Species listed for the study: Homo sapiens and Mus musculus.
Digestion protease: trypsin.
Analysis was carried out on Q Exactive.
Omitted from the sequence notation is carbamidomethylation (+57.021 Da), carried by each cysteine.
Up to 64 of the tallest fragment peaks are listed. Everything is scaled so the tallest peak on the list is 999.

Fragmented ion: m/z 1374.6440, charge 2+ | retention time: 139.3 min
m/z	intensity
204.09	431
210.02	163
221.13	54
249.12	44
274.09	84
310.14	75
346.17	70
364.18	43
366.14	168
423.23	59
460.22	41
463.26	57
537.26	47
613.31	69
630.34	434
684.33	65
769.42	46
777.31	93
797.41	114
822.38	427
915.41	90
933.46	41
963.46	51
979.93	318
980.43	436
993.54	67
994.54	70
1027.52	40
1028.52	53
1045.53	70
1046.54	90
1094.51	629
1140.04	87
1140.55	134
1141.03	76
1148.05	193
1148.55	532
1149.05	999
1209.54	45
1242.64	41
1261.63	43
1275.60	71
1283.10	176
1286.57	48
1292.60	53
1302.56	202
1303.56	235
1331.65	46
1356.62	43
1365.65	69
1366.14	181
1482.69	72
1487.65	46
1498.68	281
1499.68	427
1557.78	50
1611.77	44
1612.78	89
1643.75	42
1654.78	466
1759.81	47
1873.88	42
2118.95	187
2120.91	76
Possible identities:
  VTYVVLDEADRMFDMGFEPQVMR, probability 99%
Calculated monoisotopic mass: 2747.2757 Da; Share of listed intensity explained: 39%; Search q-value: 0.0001; Order not shown by the fragments: V1-Y3, V5-D7, A9-D10, G16-E18, P19-R23
Annotation:
630.34	y5
963.46	y8
1094.51	y9
1209.54	y10
1356.62	y11
1487.65	y12
1643.75	y13
822.38	y13^2
915.41	y15^2
979.93	y16^2
364.18	b3
463.26	b4
1261.63	b11
1654.78	b14
2118.95	b18
613.31	y5-NH3
346.17	b3-H2O
1365.65	p-H2O^2
1366.14	p-NH3^2
980.43	y16^2 iso1